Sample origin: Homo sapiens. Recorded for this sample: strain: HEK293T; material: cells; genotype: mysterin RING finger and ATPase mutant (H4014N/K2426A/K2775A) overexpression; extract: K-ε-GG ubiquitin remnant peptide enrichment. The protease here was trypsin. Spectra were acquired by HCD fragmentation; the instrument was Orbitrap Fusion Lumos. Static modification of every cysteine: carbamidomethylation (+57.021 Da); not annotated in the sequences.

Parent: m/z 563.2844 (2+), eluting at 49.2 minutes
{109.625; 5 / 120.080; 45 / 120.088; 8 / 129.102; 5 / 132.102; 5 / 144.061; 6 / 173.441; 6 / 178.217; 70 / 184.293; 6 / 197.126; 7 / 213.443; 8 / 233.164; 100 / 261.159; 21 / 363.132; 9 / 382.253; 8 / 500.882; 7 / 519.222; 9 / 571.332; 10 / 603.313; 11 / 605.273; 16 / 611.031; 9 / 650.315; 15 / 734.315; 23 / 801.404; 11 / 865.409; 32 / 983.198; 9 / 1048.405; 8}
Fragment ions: 233.16 -> a2+; 120.08 -> immonium F; 865.41 -> b6+; 261.16 -> b2+; 605.27 -> b5-H2O+; 650.32 -> y4+; 519.22 -> internal-M[+15.9949]K[+114.0429]E; 363.13 -> internal-SQM[+15.9949]; 132.10 -> y1+
Call: FISQM[+15.9949]K[+114.0429]EI
Match confidence: 99%
Modifications: oxidation on M5 and a diglycine remnant of ubiquitin on K6
Calculated monoisotopic mass: 1124.5536 Da
Mass error: +0.6 ppm
Intensity explained: 54%
Bond coverage: 4 of 7
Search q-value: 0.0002
From protein: Zinc finger MYM-type protein 1 (ZMYM1, Q5SVZ6)
Position in protein: 1135-1142
Neutral mass: 1124.554 Da
Order not shown by the fragments: F1-I2, S3-Q4, M5-K6